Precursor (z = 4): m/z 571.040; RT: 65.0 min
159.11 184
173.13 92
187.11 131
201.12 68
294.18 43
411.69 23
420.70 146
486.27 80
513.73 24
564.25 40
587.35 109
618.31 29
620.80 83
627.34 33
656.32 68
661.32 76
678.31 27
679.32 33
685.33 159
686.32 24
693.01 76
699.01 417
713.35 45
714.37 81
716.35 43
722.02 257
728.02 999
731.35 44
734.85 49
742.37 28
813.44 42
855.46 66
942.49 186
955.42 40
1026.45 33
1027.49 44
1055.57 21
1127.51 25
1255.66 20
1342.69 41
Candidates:
1) VSLERLDLDLTADSQPPVFK + a calcium ion in place of two protons (+37.947 Da) (site open) | probable, 90%
Source protein: Transcription intermediary factor 1-beta (TRIM28, Q13263)
Protein positions: 488-507
Organism: Homo sapiens
Neutral mass: 2280.131 Da
Matched peaks:
* 294.18 = y(2)
* 587.35 = y(5)
* 955.42 = y(8)
* 1026.45 = y(9)
* 513.73 = y(9)++
* 1127.51 = y(10)
* 564.25 = y(10)++
* 620.80 = y(11)++
* 678.31 = y(12)++
* 734.85 = y(13)++
* 618.31 = y(16)+++
* 661.32 = y(17)+++
* 699.01 = y(18)+++
* 728.02 = y(19)+++
* 187.11 = b(2)
* 813.44 = b(7)
* 159.11 = a(2)
* 173.13 = SL-CO internal
* 201.12 = SL internal
* 486.27 = SLER internal

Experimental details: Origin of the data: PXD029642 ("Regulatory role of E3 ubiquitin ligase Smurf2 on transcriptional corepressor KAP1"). The origin of the sample is Homo sapiens. Experimental condition: strain: HEK293T; material: cells; genotype: FLAG-KAP1 overexpression. Proteolysis: trypsin. Instrument = Q Exactive; fragmentation = HCD.